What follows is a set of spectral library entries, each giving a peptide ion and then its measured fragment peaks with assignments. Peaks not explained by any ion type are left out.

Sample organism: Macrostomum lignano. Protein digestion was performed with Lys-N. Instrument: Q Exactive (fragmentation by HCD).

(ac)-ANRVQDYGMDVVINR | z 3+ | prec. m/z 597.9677
```
104.053|38 imm(M)
114.055|8 b1
136.076|100 imm(Y)
161.075|7 int. GM-CO
171.150|14 int. VV-CO
175.119|24 y1
185.165|8 int. VI-CO
189.070|10 int. GM
199.145|21 int. VV
213.160|10 int. VI
247.075|10 int. MD
272.136|15 y2-NH3
289.162|14 y2
304.096|11 int. GMD
384.199|18 b3
402.246|55 y3
483.268|15 b4
501.315|81 y4
600.384|42 y5
611.327|20 b5
715.411|55 y6
726.354|84 b6
846.452|9 y7
889.417|15 b7
903.473|23 y8
946.439|52 b8
1192.507|33 b10
```
Chance of being right: 99%